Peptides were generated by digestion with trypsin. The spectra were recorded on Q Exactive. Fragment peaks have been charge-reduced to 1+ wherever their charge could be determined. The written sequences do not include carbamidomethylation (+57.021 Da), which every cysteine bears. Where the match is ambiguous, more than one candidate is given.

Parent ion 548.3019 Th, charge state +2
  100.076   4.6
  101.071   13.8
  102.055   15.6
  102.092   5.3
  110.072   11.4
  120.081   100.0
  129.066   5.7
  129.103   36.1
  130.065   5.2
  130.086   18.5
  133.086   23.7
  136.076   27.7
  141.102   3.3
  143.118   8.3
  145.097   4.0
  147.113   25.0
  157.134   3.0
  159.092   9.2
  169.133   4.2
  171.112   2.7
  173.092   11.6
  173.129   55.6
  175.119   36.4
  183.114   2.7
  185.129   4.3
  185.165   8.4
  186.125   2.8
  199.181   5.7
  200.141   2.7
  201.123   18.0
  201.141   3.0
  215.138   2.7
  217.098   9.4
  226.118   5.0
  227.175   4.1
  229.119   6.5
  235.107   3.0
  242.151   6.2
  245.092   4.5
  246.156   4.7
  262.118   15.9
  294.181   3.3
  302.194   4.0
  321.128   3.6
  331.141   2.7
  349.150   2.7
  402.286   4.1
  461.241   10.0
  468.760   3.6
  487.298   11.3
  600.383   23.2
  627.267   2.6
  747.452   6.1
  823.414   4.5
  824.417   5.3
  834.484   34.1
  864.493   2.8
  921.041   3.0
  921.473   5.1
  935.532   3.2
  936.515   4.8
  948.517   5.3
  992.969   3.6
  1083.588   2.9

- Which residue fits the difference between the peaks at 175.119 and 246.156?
  The spacing of 71.037 matches alanine (A), whose residue mass is 71.037.

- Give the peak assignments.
  175.119 = y1, 246.156 = y2, 487.298 = y4, 600.383 = y5, 747.452 = y6, 834.484 = y7, 948.517 = y8, 262.118 = b2, 349.150 = b3, 245.092 = b2-NH3, 331.141 = b3-H2O, 101.071 = immonium Q, 120.081 = immonium F

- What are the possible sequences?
  FNSFLQLAR
Estimated confidence: 99%
Alternatives: n/a

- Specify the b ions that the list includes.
  b2 and b3.

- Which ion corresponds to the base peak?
  m/z 120.081 is assigned as immonium F, that is, the immonium ion of phenylalanine.